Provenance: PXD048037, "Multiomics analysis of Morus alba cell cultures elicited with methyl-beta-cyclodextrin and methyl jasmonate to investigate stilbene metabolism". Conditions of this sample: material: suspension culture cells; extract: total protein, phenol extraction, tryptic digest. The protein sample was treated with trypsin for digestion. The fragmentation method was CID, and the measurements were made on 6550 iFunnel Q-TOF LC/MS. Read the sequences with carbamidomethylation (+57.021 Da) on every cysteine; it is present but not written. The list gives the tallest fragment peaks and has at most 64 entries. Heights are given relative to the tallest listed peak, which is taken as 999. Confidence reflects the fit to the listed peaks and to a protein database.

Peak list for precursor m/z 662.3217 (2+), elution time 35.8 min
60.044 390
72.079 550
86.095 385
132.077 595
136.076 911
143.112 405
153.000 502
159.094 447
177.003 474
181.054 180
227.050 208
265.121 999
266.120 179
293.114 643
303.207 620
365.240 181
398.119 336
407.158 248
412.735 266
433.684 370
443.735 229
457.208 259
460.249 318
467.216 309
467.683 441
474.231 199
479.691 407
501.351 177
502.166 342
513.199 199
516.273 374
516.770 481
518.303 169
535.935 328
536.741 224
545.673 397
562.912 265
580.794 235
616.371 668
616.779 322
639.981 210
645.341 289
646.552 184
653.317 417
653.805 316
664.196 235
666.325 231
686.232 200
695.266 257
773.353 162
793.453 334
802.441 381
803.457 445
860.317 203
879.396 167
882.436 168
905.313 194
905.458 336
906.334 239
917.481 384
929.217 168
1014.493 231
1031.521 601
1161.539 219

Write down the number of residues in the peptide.
It contains 10 residues.

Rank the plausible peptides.
YENDWDVVKR
Certainty: 99%
Alternative assignments: none in contention

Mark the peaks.
- 72.079: immonium V
- 136.076: immonium Y
- 159.094: immonium W
- 265.121: a_2
- 293.114: b_2
- 407.158: b_3
- 501.351: y_4
- 516.273: y_8^2
- 516.770: y_8^2 13C
- 580.794: y_9^2
- 616.371: y_5
- 653.317: precursor-H2O^2
- 653.805: precursor-NH3^2
- 802.441: y_6
- 905.313: b_7-NH3
- 917.481: y_7
- 1014.493: y_8-NH3
- 1031.521: y_8